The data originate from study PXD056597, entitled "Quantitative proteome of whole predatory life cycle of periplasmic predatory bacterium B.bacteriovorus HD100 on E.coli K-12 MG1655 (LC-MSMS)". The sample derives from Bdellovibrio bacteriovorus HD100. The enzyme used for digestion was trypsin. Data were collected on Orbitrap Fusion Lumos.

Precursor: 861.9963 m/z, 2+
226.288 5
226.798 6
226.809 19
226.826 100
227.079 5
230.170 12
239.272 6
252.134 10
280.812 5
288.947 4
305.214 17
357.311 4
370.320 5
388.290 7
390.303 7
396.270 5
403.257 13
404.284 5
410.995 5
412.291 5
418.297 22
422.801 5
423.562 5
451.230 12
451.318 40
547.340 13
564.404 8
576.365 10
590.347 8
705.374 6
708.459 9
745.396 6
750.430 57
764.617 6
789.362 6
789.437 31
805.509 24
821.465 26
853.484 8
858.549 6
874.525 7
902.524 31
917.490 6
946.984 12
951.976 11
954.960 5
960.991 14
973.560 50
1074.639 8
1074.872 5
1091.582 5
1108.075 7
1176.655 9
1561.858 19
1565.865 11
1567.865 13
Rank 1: [TMTpro]-IEGGQIAPSDK[TMTpro] (confident, 99%)
Chemical formula: C63[13C]14H129N15[15N]4O24
Calculated monoisotopic mass: 1721.9809 Da
Matched intensity: 43%
Bond coverage: 6 of 10
Fragment assignments: 305.214 -> cleaved tag, 390.303 -> a1, 418.297 -> b1, 451.318 -> y1, 547.340 -> b2, 576.365 -> a3, 750.430 -> y4, 789.437 -> b5, 821.465 -> y5, 853.484 -> p-NH3++, 874.525 -> a6, 902.524 -> b6, 973.560 -> b7, 1176.655 -> y9